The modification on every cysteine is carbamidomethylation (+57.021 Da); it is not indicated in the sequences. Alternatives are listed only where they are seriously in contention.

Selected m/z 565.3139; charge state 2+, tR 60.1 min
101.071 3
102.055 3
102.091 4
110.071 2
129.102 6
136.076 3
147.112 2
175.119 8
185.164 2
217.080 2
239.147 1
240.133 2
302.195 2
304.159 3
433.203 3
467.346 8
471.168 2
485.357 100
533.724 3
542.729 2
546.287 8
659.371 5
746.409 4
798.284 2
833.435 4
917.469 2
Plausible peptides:
1) QKDVLLEER, probability 99%
Mods: none
Calculated mass: 1128.6139 Da
Matched intensity: 19%
Bonds covered: 5 of 8
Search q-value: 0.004
Residues whose order the peaks leave open: Q1-V4
Peak labels: a1 (101.071); immonium E (102.055); y1 (175.119); b2-H2O (239.147); b2-NH3 (240.133); y2 (304.159); y3 (433.203); y4 (546.287); y5 (659.371)

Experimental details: Species listed for the study: Homo sapiens and Mus musculus. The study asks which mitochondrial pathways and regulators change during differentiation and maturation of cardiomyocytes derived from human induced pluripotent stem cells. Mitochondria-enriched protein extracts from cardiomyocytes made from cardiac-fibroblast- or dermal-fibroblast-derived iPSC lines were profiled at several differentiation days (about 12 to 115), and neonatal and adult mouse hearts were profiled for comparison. Recorded for this sample: material: iPSC-derived cardiomyocytes; time: day 105 of differentiation; extract: mitochondria-enriched protein extract. Proteolysis was carried out with trypsin. The spectra were recorded on Q Exactive.